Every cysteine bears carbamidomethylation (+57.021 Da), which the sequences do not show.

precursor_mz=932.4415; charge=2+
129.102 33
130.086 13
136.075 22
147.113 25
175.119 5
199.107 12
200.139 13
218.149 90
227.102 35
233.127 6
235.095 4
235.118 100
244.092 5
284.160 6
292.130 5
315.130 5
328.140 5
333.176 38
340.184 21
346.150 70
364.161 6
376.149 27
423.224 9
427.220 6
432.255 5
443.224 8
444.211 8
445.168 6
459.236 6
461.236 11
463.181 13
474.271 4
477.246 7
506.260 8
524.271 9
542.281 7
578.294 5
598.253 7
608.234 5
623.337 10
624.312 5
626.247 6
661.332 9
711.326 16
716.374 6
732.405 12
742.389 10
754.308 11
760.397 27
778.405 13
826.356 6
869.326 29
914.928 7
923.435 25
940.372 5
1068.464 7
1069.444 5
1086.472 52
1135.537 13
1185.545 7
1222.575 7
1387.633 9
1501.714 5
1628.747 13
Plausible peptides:
* HPEITTVPYDSYQN[Deamidated]AK [0.99]
Modifications: deamidation on N14
Calculated mass: 1862.8687 Da
Mass error: -0.1 ppm
Taxon: Escherichia coli
Measured neutral mass: 1862.868 Da
Order not fixed by the main ion series: H1-P2, P8-Y9, S11-Y12
Marked peaks: b2 = 235.12 | y2 = 218.15 | b3-H2O = 346.15 | y9 = 1086.47 | y3 = 333.18 | internal-PE = 227.10 | y1-H2O = 129.10 | b7-H2O = 760.40 | internal-PYD = 376.15 | y1 = 147.11 | precursor-H2O²⁺ = 923.44 | immonium Y = 136.08 | internal-PEI = 340.18 | y6 = 711.33 | y2-H2O = 200.14 | internal-PYDS = 463.18 | b7 = 778.41 | b10-H2O = 1135.54 | y1-NH3 = 130.09 | internal-PE-CO = 199.11 | y4 = 461.24 | b6-H2O = 661.33 | y12 = 1387.63 | y4-H2O = 443.22 | y4-NH3 = 444.21 | internal-PEITT = 542.28 | y10 = 1185.55 | y9-H2O = 1068.46 | b11-H2O = 1222.58 | b4 = 477.25 | y7 = 826.36 | b3 = 364.16 | b4-H2O = 459.24 | internal-PYDSY = 626.25 | internal-QN[Deamidated] = 244.09 | internal-QN[Deamidated]A = 315.13 | y9-NH3 = 1069.44 | internal-YQ = 292.13 | b5 = 578.29

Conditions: The material is from Escherichia coli. Protease for the digest: trypsin. The fragmentation method was HCD, and the measurements were made on Q Exactive.